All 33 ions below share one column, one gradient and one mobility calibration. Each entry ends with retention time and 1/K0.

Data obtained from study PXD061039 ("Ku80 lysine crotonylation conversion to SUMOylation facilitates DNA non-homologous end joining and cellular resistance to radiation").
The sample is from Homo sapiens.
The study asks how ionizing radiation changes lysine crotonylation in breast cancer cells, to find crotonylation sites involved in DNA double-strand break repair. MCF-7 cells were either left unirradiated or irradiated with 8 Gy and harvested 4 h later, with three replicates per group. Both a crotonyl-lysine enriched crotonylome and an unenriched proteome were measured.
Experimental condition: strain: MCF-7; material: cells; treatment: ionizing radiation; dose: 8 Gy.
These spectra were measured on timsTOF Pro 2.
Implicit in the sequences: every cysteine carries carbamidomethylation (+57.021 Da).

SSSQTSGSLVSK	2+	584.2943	2.2	0.885
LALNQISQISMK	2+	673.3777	46.4	0.982
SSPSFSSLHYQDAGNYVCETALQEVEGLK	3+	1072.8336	71.0	1.083
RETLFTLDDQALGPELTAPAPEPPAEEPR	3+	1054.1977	66.0	1.054
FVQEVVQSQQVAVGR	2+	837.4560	30.4	1.070
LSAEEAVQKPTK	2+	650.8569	7.3	1.001
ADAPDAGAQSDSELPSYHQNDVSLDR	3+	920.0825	30.3	0.966
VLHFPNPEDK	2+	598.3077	20.9	0.966
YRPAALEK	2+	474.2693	5.2	0.856
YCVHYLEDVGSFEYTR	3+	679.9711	47.1	0.883
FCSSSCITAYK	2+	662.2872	16.9	0.956
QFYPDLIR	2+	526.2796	41.8	0.905
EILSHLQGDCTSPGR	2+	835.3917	16.9	1.070
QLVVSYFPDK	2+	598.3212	40.2	0.915
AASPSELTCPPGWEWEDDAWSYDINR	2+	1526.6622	75.5	1.346
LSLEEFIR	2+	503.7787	57.1	0.861
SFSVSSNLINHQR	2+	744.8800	23.0	1.070
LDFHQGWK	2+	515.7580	19.1	0.864
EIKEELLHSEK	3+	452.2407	9.2	0.796
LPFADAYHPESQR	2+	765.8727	25.1	1.067
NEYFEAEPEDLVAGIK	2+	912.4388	60.6	1.120
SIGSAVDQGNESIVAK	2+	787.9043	22.5	1.051
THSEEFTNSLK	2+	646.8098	8.1	0.967
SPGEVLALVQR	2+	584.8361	40.8	0.915
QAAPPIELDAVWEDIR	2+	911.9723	76.6	1.118
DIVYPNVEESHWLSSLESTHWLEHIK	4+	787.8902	75.5	1.010
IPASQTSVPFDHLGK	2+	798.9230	29.0	1.094
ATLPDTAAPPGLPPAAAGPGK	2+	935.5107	40.6	1.150
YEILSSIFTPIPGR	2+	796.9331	74.8	1.060
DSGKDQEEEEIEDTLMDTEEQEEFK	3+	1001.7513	62.2	1.016
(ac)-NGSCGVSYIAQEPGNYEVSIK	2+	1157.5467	50.6	1.261
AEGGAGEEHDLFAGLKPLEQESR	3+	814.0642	43.9	1.018
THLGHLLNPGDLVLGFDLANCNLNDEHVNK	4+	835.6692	69.2	1.034